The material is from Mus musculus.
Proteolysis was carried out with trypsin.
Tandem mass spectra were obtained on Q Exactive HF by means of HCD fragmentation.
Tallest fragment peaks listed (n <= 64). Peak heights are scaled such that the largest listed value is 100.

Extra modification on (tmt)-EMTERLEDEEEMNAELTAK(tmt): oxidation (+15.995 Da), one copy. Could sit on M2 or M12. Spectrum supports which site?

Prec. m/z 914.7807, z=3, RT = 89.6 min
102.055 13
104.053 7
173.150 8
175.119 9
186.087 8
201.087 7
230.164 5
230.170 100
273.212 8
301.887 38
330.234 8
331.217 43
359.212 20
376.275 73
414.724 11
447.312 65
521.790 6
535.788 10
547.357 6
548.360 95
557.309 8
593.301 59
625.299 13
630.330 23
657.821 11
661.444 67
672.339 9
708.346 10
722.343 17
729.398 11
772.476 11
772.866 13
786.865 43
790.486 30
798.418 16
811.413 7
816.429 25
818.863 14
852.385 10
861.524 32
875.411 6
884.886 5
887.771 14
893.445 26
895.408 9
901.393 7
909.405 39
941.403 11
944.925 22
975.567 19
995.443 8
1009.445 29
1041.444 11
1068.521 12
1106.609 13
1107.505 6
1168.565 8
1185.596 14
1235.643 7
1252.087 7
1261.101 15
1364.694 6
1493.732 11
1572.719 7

M2 fits b8++ at 625.299, b11++ at 818.863 and y8+ at 1106.609; the alternative, M12, fails to. The modification resides on M2; written in full, (tmt)-EM(ox)TERLEDEEEMNAELTAK(tmt).

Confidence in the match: confident, 99%
Fragment annotation:
m/z 102.055: immonium E
m/z 104.053: immonium M
m/z 186.087: int(NA)
m/z 201.087: int(AE)
m/z 230.170: tag ion
m/z 331.217: a1+
m/z 359.212: b1+
m/z 376.275: y1+
m/z 447.312: y2+
m/z 548.360: y3+
m/z 625.299: b8++
m/z 661.444: y4+
m/z 672.339: b4-CH4SO+
m/z 772.476: y5-H2O+
m/z 790.486: y5+
m/z 818.863: b11++
m/z 861.524: y6+
m/z 875.411: b5-NH3+
m/z 893.445: parent-CH4SO+++
m/z 941.403: b13++
m/z 975.567: y7+
m/z 1041.444: b15++
m/z 1068.521: y16++
m/z 1106.609: y8+
m/z 1185.596: b8-CH4SO+
m/z 1235.643: y9+
m/z 1364.694: y10+
m/z 1493.732: y11+
m/z 1572.719: b11-CH4SO+